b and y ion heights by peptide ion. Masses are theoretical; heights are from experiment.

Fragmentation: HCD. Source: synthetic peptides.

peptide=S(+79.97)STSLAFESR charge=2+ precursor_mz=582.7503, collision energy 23
> 175.119 10.0 (y(1))
> 255.038 6.0 (b(2))
> 262.151 16.0 (y(2))
> 356.085 12.0 (b(3))
> 391.194 25.0 (y(3))
> 443.117 9.0 (b(4))
> 455.735 4.0 (y(8)^2+)
> 538.262 49.0 (y(4))
> 556.201 5.0 (b(5))
> 609.299 100.0 (y(5))
> 627.239 6.0 (b(6))
> 722.383 33.0 (y(6))
> 774.307 2.0 (b(7))
> 809.415 44.0 (y(7))
> 910.463 11.0 (y(8))

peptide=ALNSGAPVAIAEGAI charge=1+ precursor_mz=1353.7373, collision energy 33
> 132.102 6.1 (y(1))
> 185.128 30.6 (b(2))
> 203.139 4.1 (y(2))
> 260.160 7.1 (y(3))
> 299.171 26.5 (b(3))
> 386.203 12.2 (b(4))
> 389.203 11.2 (y(4))
> 443.225 29.6 (b(5))
> 460.240 13.3 (y(5))
> 514.262 100.0 (b(6))
> 573.324 7.1 (y(6))
> 611.315 20.4 (b(7))
> 644.361 6.1 (y(7))
> 710.383 49.0 (b(8))
> 781.420 59.2 (b(9))
> 840.483 37.7 (y(9))
> 894.504 20.4 (b(10))
> 965.541 5.1 (b(11))

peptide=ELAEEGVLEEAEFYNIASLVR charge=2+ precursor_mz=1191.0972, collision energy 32
> 175.119 63.3 (y(1))
> 243.134 23.3 (b(2))
> 274.187 16.7 (y(2))
> 314.171 33.3 (b(3))
> 387.271 13.3 (y(3))
> 443.214 20.0 (b(4))
> 474.303 30.0 (y(4))
> 545.341 56.7 (y(5))
> 572.256 6.7 (b(5))
> 629.278 26.7 (b(6))
> 658.425 20.0 (y(6))
> 728.346 40.0 (b(7))
> 772.468 43.3 (y(7))
> 841.430 13.3 (b(8))
> 935.531 40.0 (y(8))
> 970.473 10.0 (b(9))
> 1082.599 73.3 (y(9))
> 1211.642 53.3 (y(10))
> 1282.679 63.3 (y(11))
> 1411.722 70.0 (y(12))
> 1540.764 90.0 (y(13))
> 1653.848 100.0 (y(14))
> 1752.917 10.0 (y(15))
> 1809.938 23.3 (y(16))

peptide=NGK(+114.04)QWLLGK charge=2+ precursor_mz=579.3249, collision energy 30
> 147.113 16.0 (y(1))
> 204.134 100.0 (y(2))
> 317.218 74.0 (y(3))
> 414.210 42.0 (b(3))
> 430.302 24.0 (y(4))
> 493.793 21.0 (y(7)^2+)
> 522.303 60.0 (y(8)^2+)
> 616.382 39.0 (y(5))
> 744.440 52.0 (y(6))
> 841.432 13.0 (b(6))
> 954.516 20.0 (b(7))
> 986.578 11.0 (y(7))

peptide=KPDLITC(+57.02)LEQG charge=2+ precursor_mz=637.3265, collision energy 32
> 204.098 81.6 (y(2))
> 226.155 12.2 (b(2))
> 333.140 9.2 (y(3))
> 334.703 4.1 (b(6)^2+)
> 341.182 7.1 (b(3))
> 414.718 11.2 (b(7)^2+)
> 446.225 5.1 (y(4))
> 454.266 23.5 (b(4))
> 535.781 9.2 (b(9)^2+)
> 567.350 64.3 (b(5))
> 668.398 33.7 (b(6))
> 828.428 100.0 (b(7))
> 941.512 87.7 (b(8))
> 1070.555 69.4 (b(9))

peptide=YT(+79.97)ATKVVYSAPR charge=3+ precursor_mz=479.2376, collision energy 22
> 175.119 2.0 (y(1))
> 215.624 3.0 (y(4)^2+)
> 272.172 14.0 (y(2))
> 297.156 19.0 (y(5)^2+)
> 343.209 17.0 (y(3))
> 345.085 13.0 (b(2))
> 346.690 7.0 (y(6)^2+)
> 372.670 5.0 (b(6)^2+)
> 396.224 2.0 (y(7)^2+)
> 422.204 23.0 (b(7)^2+)
> 430.241 71.0 (y(4))
> 460.272 14.0 (y(8)^2+)
> 503.736 8.0 (b(8)^2+)
> 510.795 17.0 (y(9)^2+)
> 517.169 3.0 (b(4))
> 546.314 63.0 (y(10)^2+)
> 593.304 100.0 (y(5))
> 636.821 16.0 (y(11)^2+)
> 645.264 5.0 (b(5))
> 692.373 20.0 (y(6))
> 744.333 18.0 (b(6))
> 791.441 8.0 (y(7))
> 843.401 11.0 (b(7))
> 1006.465 2.0 (b(8))

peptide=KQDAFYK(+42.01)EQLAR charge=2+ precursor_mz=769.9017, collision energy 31
> 175.119 15.0 (y(1))
> 246.156 8.0 (y(2))
> 257.161 11.0 (b(2))
> 359.240 7.0 (y(3))
> 372.188 16.0 (b(3))
> 443.225 9.0 (b(4))
> 475.259 3.0 (y(7)^2+)
> 487.299 14.0 (y(4))
> 590.293 9.0 (b(5))
> 616.341 19.0 (y(5))
> 753.357 9.0 (b(6))
> 786.447 32.0 (y(6))
> 923.462 5.0 (b(7))
> 949.510 59.0 (y(7))
> 1052.505 5.0 (b(8))
> 1096.579 49.0 (y(8))
> 1167.616 51.0 (y(9))
> 1180.563 2.0 (b(9))
> 1282.643 100.0 (y(10))
> 1410.701 36.0 (y(11))

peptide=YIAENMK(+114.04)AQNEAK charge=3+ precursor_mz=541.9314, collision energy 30
> 147.113 21.0 (y(1))
> 218.150 22.0 (y(2))
> 277.155 29.0 (b(2))
> 347.193 5.0 (y(3))
> 348.192 5.0 (b(3))
> 451.738 12.0 (y(7)^2+)
> 461.235 27.0 (y(4))
> 517.258 26.0 (y(8)^2+)
> 518.250 6.0 (b(8)^2+)
> 574.280 29.0 (y(9)^2+)
> 589.294 25.0 (y(5))
> 591.277 4.0 (b(5))
> 638.801 6.0 (y(10)^2+)
> 639.301 6.0 (b(10)^2+)
> 660.331 100.0 (y(6))
> 674.320 61.0 (y(11)^2+)
> 722.318 5.0 (b(6))
> 730.862 11.0 (y(12)^2+)
> 739.341 3.0 (b(12)^2+)
> 902.469 35.0 (y(7))
> 1033.510 15.0 (y(8))
> 1147.552 10.0 (y(9))

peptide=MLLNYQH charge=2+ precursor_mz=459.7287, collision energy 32
> 156.077 100.0 (y(1))
> 245.132 45.0 (b(2))
> 284.135 18.0 (y(2))
> 337.666 3.0 (y(5)^2+)
> 358.216 4.0 (b(3))
> 447.199 30.0 (y(3))
> 561.242 42.0 (y(4))
> 674.326 77.0 (y(5))
> 787.410 25.0 (y(6))

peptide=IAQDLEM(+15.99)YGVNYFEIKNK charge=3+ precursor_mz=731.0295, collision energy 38
> 147.113 32.0 (y(1))
> 185.128 67.0 (b(2))
> 261.156 19.0 (y(2))
> 313.187 17.0 (b(3))
> 389.251 100.0 (y(3))
> 428.214 29.0 (b(4))
> 471.258 9.0 (y(7)^2+)
> 502.335 74.0 (y(4))
> 541.298 9.0 (b(5))
> 631.377 72.0 (y(5))
> 670.341 19.0 (b(6))
> 778.446 97.0 (y(6))
> 817.376 20.0 (b(7))
> 941.509 60.0 (y(7))
> 1037.461 14.0 (b(9))
> 1055.552 96.0 (y(8))
> 1154.620 20.0 (y(9))
> 1211.642 71.0 (y(10))
> 1374.705 33.0 (y(11))

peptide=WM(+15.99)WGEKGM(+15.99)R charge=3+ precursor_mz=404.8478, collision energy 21
> 175.119 2.0 (y(1))
> 190.092 2.0 (y(3)^2+)
> 254.139 5.0 (y(4)^2+)
> 318.660 2.0 (y(5)^2+)
> 334.122 15.0 (b(2))
> 347.171 34.0 (y(6)^2+)
> 379.176 19.0 (y(3))
> 440.211 81.0 (y(7)^2+)
> 507.271 4.0 (y(4))
> 513.728 100.0 (y(8)^2+)
> 519.712 2.0 (b(8)^2+)
> 520.201 2.0 (b(3))
> 636.313 1.0 (y(5))
> 693.335 6.0 (y(6))
> 706.265 2.0 (b(5))

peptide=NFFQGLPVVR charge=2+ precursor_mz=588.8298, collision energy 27
> 175.119 8.0 (y(1))
> 262.119 69.0 (b(2))
> 274.187 4.0 (y(2))
> 373.256 2.0 (y(3))
> 384.740 5.0 (y(7)^2+)
> 409.187 55.0 (b(3))
> 458.274 22.0 (y(8)^2+)
> 470.309 72.0 (y(4))
> 531.808 3.0 (y(9)^2+)
> 583.393 11.0 (y(5))
> 594.267 4.0 (b(5))
> 640.414 100.0 (y(6))
> 707.351 4.0 (b(6))
> 768.473 73.0 (y(7))
> 915.541 79.0 (y(8))

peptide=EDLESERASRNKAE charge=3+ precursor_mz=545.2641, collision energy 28
> 148.060 62.5 (y(1))
> 219.098 25.0 (y(2))
> 245.077 62.5 (b(2))
> 466.257 25.0 (y(8)^2+)
> 574.294 87.5 (y(10)^2+)
> 638.816 87.5 (y(11)^2+)
> 695.358 100.0 (y(12)^2+)
> 743.866 25.0 (b(13)^2+)
> 752.871 50.0 (y(13)^2+)